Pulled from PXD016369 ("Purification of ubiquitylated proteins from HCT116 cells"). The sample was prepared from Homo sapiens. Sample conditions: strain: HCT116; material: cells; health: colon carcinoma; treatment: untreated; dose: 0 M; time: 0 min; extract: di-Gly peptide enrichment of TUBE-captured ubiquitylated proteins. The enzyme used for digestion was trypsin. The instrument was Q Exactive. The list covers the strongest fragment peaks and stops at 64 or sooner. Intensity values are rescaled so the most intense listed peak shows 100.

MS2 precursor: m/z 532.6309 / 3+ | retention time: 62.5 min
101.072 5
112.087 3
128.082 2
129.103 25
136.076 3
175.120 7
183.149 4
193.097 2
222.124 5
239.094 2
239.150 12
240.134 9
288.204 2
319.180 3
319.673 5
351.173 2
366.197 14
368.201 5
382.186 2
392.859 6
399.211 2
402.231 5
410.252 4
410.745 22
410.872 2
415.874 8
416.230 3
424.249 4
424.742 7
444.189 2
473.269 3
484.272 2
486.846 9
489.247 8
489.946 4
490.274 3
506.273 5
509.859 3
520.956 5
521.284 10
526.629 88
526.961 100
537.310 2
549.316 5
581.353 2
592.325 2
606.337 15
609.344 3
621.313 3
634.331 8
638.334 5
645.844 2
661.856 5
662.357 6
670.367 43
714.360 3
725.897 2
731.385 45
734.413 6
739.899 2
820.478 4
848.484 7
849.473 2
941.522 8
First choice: QKQNRPIPQW[Dioxidation]IR
How sure: 90%
Modified residues: dioxidation on W10; Chemical formula: C70H114N24O19; Matched intensity: 74%; Bonds covered: 10 of 11; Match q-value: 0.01; Order taken from the database: P6-I7
Interpreted peaks:
175.120,y1
288.204,y2
506.273,y3
634.331,y4
731.385,y5
366.197,y5++
941.522,y7
549.316,y8++
606.337,y9++
670.367,y10++
734.413,y11++
489.946,y11+++
489.247,y3-NH3
714.360,y5-NH3
661.856,y10-NH3++
725.897,y11-NH3++
239.150,b2-H2O
240.134,b2-NH3
638.334,b5-NH3
319.180,b5-H2O++
319.673,b5-NH3++
368.201,b6-NH3++
424.249,b7-H2O++
424.742,b7-NH3++
473.269,b8-NH3++
645.844,b10-H2O++
101.072,a1
526.629,parent-H2O+++
526.961,parent-NH3+++
399.211,int QNR
444.189,int PQW[Dioxidation]
112.087,imm(R-NH3)
662.357,y10-NH3++ isotope